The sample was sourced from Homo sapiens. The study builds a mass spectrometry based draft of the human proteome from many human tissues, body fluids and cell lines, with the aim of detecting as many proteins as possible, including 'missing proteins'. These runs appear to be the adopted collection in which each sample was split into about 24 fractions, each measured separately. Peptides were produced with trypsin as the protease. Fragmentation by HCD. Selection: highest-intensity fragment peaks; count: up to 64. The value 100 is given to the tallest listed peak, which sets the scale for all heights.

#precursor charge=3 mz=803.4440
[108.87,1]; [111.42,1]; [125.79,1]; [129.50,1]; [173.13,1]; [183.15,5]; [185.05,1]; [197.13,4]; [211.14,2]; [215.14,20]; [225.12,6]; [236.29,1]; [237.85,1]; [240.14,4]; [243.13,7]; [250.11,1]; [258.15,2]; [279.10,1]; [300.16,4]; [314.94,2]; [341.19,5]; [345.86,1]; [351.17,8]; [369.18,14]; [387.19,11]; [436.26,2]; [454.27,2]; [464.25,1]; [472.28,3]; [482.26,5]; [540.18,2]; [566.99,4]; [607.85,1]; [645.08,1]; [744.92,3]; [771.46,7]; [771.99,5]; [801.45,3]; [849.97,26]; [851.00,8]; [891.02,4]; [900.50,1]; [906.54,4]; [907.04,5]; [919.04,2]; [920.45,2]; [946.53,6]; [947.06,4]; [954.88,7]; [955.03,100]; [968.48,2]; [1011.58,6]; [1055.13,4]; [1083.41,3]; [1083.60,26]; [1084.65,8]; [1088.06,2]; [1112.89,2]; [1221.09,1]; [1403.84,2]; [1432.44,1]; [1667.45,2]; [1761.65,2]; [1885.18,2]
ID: ELGSLPLPLSTSEQRQQRLQK
How sure: 90%
Other possibilities: none in contention
Mods: none; Elemental formula: C103H178N32O34; Calculated mass: 2407.3183 Da; Precursor error: -3.4 ppm; Matched intensity: 66%; Taxon: Homo sapiens; Precursor neutral mass: 2407.310 Da; Residues whose order the peaks leave open: E1-L2, P6-L7, L9-E13, Q14-K21
Matched peaks:
- 183.15: int. LP-CO
- 211.14: int. LP
- 215.14: a2
- 225.12: b2-H2O
- 243.13: b2
- 258.15: y2-NH3
- 300.16: b3
- 369.18: b4-H2O
- 387.19: b4
- 482.26: b5-H2O
- 801.45: y13++
- 849.97: y14++
- 946.53: y16-NH3++
- 955.03: y16++
- 1011.58: y17++
- 1083.60: y19++
- 1084.65: y8